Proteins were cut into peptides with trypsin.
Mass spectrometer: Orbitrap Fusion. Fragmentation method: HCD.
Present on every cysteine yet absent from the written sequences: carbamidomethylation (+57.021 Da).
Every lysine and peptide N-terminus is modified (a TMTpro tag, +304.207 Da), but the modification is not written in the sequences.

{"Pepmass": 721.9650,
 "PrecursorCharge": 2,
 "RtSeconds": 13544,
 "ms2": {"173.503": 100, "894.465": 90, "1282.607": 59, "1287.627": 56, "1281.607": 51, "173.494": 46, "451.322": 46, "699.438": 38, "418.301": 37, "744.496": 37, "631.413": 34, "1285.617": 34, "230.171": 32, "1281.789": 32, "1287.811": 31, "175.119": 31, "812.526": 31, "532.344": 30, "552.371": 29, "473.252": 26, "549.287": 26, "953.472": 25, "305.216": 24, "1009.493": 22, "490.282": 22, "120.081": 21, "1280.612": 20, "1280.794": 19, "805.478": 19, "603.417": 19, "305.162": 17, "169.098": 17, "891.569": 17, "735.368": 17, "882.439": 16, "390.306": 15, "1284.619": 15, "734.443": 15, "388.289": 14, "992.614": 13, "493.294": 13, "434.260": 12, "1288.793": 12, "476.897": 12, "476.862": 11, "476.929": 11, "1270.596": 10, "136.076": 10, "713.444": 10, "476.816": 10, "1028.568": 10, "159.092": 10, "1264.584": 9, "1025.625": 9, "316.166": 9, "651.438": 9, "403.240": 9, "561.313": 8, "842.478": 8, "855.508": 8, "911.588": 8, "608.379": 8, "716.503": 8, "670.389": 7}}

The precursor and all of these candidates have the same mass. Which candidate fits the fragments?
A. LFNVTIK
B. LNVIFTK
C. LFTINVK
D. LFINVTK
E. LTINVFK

The answer is B.

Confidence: 0.99
Marked peaks:
y1 451.322
y2 552.371
y3 699.438
y4 812.526
y5 911.588
y6 1025.625
b1 418.301
b2 532.344
b3 631.413
b4 744.496
b5 891.569
b6 992.614
a1 390.306
a3 603.417
a4 716.503
Imm-F 120.081
tag ion 305.216